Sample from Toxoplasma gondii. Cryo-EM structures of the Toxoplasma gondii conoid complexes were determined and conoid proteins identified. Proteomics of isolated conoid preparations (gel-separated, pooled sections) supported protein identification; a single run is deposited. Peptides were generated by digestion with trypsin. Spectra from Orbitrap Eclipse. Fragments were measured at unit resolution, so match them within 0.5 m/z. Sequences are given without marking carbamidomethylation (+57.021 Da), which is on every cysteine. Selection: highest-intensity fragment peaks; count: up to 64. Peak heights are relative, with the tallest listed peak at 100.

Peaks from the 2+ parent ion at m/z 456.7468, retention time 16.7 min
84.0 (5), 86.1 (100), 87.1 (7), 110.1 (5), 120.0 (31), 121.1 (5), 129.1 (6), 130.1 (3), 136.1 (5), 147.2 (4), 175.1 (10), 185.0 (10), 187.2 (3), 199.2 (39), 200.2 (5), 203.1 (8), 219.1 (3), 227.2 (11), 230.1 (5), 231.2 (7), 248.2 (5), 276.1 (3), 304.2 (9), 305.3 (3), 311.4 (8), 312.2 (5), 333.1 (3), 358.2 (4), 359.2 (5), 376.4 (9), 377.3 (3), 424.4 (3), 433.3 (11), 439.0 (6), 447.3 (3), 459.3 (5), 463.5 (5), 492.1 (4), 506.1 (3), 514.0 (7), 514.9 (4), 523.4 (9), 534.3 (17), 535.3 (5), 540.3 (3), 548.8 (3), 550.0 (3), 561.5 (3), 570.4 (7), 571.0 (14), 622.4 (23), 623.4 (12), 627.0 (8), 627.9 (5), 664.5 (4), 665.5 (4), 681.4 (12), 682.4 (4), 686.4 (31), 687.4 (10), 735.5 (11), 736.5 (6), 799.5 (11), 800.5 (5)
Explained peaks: 147.2 (y1); 248.2 (y2); 376.4 (y3); 523.4 (y4); 686.4 (y5); 799.5 (y6); 227.2 (b2); 665.5 (b5); 129.1 (y1-H2O); 359.2 (y3-NH3); 199.2 (a2); 136.1 (imm(Y)); 377.3 (y3 isotope); 687.4 (y5 isotope); 800.5 (y6 isotope)
First choice: ILYM(ox)QTK
Certainty: almost certain, 99%
Elemental formula: C41H69N9O12S; Bond coverage: 6 of 6; Protein match: Uncharacterized protein (TGME49_307020, A0A125YMY2); Species: Toxoplasma gondii; Measured neutral mass: 911.479 Da